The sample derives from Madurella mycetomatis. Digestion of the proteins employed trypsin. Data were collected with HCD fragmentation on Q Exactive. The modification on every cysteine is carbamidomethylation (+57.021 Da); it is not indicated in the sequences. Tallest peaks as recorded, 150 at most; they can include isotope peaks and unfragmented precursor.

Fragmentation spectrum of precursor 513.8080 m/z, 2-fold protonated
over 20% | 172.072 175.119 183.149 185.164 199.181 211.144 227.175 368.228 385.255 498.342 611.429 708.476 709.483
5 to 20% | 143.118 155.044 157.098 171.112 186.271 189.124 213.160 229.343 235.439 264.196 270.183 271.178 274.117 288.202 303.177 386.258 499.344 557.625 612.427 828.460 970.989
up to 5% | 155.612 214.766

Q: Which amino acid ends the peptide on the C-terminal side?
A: R, that is, arginine.

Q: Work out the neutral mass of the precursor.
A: 1025.601 Da, which is the difference m/z − 1.00728 multiplied by 2.

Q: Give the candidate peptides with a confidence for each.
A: GNFPLLPLR (very strong, 99%)

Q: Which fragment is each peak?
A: [(708.476, "y6"), (227.175, "LL internal"), (199.181, "LL-CO internal"), (611.429, "y5"), (211.144, "PL internal"), (172.072, "b2"), (709.483, "y6 isotope"), (498.342, "y4"), (385.255, "y3"), (175.119, "y1"), (183.149, "PL-CO internal"), (368.228, "y3-NH3"), (288.202, "y2"), (155.044, "b2-NH3"), (612.427, "y5 isotope"), (499.344, "y4 isotope"), (386.258, "y3 isotope"), (271.178, "y2-NH3")]

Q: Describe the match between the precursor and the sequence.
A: The expected m/z is 513.8084, making the error -0.7 ppm.

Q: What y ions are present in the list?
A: y1, y2, y3, y4, y5 and y6.

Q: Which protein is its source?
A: Actin-related protein 2/3 complex subunit 3 (MMYC01_202433, A0A175W8S6), residues 20 to 28.

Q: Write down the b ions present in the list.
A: b2.